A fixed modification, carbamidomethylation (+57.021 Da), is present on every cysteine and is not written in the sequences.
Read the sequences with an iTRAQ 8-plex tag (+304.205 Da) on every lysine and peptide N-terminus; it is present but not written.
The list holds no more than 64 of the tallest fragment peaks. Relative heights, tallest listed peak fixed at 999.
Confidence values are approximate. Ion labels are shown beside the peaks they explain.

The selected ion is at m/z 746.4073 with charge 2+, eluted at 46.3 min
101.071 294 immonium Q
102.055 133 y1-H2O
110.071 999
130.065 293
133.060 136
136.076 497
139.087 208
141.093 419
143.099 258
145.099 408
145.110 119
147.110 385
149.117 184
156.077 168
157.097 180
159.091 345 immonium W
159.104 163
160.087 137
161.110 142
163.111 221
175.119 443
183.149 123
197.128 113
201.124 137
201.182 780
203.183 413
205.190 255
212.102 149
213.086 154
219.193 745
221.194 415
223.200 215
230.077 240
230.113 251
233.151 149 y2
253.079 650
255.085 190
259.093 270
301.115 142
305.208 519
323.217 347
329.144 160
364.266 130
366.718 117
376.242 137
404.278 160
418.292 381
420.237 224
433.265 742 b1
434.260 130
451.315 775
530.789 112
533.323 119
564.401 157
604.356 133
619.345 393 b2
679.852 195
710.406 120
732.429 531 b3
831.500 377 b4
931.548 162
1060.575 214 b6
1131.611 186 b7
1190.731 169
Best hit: QWLVNDAQIT, near certain, 99%
Calculated monoisotopic mass: 1490.8036 Da
Mass error: -2.4 ppm
Bonds covered: 7 of 9
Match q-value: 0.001
Termini: one end was not made by the enzyme
Residues the ladder does not order: N5-D6, I9-T10

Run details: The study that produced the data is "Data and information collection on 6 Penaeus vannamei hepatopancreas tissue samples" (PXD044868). Taxonomy: Penaeus vannamei. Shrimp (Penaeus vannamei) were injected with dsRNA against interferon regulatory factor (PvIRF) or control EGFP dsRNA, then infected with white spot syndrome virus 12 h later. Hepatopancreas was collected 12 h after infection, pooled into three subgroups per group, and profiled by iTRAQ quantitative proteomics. Sample conditions: material: hepatopancreas; treatment: white spot syndrome virus infection; time: 12 h post infection. Proteins were subjected to digestion with trypsin. Tandem mass spectra were obtained on Q Exactive HF.